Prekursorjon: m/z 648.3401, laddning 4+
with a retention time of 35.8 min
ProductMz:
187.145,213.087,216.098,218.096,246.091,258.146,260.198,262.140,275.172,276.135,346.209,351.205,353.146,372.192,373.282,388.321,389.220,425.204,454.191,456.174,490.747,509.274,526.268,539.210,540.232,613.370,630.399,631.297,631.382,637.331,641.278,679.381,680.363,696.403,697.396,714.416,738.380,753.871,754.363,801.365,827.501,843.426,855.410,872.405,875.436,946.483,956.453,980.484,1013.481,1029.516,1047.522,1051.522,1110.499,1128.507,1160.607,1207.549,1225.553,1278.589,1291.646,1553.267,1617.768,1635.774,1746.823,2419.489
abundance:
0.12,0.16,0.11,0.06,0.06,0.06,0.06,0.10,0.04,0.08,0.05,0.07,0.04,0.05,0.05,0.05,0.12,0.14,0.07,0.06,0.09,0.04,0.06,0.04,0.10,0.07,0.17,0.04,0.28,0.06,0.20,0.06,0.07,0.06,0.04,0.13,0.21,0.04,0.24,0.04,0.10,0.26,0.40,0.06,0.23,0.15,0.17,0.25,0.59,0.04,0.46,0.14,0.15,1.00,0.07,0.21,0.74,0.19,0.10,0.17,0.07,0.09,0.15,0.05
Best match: KKENLTLQESQMITAHTQYAQK (prob. 99%)
Modifications: none; Error: +3.6 ppm; Backbone bonds with an ion: 15 of 21; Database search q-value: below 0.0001; Order not shown by the fragments: K1-L5, S10-Q11, Q21-K22
Matched peaks: 258.146 -> y2-NH3, 275.172 -> y2, 346.209 -> y3, 509.274 -> y4, 613.370 -> b5, 637.331 -> y5, 696.403 -> b6-H2O, 697.396 -> b6-NH3, 714.416 -> b6, 738.380 -> y6, 753.871 -> y13++, 827.501 -> b7, 875.436 -> y7, 946.483 -> y8, 980.484 -> y17-H2O++, 1029.516 -> y9-H2O, 1047.522 -> y9, 1160.607 -> y10, 1291.646 -> y11, 1617.768 -> y14-H2O, 1635.774 -> y14, 1746.823 -> y15-NH3
Probably mixed in: NMAHYTVEGFK (2+), giving 246.091 -> b2, 351.205 -> y3, 454.191 -> b4, 680.363 -> y6, 843.426 -> y7, 1051.522 -> y9

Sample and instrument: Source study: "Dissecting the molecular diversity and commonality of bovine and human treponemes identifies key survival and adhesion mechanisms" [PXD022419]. The sample: organism: Treponema phagedenis; material: cell pellet. The digestion used trypsin. Instrument: Q Exactive.